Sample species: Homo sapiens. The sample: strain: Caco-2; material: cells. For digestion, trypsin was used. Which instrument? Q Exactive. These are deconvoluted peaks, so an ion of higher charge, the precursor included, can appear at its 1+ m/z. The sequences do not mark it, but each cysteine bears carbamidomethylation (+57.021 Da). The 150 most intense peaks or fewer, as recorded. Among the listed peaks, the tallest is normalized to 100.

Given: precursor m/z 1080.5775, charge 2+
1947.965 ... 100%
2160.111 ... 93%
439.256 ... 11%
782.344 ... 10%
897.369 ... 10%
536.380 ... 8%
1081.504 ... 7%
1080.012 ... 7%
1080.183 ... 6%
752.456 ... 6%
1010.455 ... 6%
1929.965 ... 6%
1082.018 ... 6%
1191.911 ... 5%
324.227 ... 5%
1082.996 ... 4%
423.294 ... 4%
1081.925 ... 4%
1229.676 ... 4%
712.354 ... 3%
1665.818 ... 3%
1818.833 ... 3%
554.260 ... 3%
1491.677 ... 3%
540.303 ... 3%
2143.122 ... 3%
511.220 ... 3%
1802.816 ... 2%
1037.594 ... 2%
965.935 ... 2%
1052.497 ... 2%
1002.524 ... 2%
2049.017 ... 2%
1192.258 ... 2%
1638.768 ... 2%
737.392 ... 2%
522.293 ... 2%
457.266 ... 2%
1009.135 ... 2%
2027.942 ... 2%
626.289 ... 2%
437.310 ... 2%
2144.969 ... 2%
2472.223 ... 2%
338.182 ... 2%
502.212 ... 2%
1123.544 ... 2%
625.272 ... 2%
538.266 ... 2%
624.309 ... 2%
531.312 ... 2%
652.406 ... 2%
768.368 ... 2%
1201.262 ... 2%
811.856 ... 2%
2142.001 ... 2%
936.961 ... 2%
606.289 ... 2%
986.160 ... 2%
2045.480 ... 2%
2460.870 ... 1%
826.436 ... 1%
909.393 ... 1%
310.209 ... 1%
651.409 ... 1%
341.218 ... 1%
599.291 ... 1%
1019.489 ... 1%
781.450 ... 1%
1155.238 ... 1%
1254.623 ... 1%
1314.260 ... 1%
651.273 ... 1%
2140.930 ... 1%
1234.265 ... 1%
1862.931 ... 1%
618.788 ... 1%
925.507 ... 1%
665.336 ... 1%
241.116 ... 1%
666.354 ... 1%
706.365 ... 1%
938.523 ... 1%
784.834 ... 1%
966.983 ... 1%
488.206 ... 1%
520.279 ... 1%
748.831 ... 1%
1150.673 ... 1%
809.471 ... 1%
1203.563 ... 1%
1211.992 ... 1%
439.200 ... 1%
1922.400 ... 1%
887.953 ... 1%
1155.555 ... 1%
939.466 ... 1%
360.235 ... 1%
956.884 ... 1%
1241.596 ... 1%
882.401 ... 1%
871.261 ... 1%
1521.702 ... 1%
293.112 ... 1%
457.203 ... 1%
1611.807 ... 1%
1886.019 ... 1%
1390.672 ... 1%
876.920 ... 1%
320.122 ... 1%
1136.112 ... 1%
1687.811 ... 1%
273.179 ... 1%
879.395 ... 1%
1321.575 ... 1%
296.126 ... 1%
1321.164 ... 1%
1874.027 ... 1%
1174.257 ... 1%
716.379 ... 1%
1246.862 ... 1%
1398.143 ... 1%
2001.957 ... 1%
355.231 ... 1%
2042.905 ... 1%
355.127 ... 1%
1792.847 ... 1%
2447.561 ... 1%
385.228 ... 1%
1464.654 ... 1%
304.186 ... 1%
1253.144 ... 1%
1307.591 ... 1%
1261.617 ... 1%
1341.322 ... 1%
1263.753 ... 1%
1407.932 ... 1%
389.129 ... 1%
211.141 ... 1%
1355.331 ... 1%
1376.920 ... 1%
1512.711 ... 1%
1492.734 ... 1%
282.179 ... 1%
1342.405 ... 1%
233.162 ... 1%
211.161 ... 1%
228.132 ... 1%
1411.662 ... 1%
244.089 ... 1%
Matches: {"LVPLLDTGDIIIDGGNSEYR": 0.90}
Modifications: none
Elemental formula: C95H154N24O33
Error: +13.6 ppm
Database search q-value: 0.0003
From protein: 6-phosphogluconate dehydrogenase, decarboxylating (PGD, P52209)
Location: 88-107
Taxon: Homo sapiens
Precursor neutral mass: 2159.140 Da
Fragment annotation: 1947.965 y18, 2160.111 precursor, 439.256 int PLLD, 782.344 y7, 897.369 y8, 536.380 b5, 752.456 b7, 1010.455 y9, 1929.965 y18-H2O, 324.227 int PLL, 423.294 b4, 554.260 y4, 540.303 int PLLDT, 1037.594 b10, 338.182 y2, 1123.544 y10, 310.209 b3, 651.409 b6, 651.273 y5-NH3, 1150.673 b11, 809.471 b8, 1390.672 y13-H2O, 1263.753 b12, 389.129 int DTGD